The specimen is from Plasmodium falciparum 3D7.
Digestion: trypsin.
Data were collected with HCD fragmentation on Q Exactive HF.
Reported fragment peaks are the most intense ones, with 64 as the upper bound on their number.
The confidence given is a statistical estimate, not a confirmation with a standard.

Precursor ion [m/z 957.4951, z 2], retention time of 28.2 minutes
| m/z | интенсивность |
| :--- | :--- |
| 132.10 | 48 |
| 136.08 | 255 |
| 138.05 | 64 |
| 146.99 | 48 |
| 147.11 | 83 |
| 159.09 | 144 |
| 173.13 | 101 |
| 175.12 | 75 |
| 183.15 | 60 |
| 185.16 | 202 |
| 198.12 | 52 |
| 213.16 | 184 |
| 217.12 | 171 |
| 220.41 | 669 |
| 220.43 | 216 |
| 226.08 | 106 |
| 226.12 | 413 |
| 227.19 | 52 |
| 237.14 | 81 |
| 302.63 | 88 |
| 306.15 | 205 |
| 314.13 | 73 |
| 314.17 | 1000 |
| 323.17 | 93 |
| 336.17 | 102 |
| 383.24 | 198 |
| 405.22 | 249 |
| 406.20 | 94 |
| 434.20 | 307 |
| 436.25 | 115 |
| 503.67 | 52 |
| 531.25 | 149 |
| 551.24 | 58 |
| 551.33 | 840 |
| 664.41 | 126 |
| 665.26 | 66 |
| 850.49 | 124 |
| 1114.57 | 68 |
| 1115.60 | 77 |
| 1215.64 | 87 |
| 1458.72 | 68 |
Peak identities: 147.11 y1+, 383.24 y3+, 551.33 y5+, 664.41 y6+, 850.49 y7+, 1215.64 y10+, 1458.72 y12+, 213.16 b2+, 185.16 a2+, 306.15 int PAH, 405.22 int PAHV, 136.08 imm. Y, 159.09 imm. W
Assignment: LVENNETTYWIPAHVK (prob. 99%)
PTMs: none
Formula: C88H132N22O26
Monoisotopic mass: 1912.9683 Da
Mass error: +3.8 ppm
Backbone bonds with an ion: 8 of 15
Protein match: isoleucine--tRNA ligase (PF3D7_1332900, Q8IDZ9)
Location: 605-620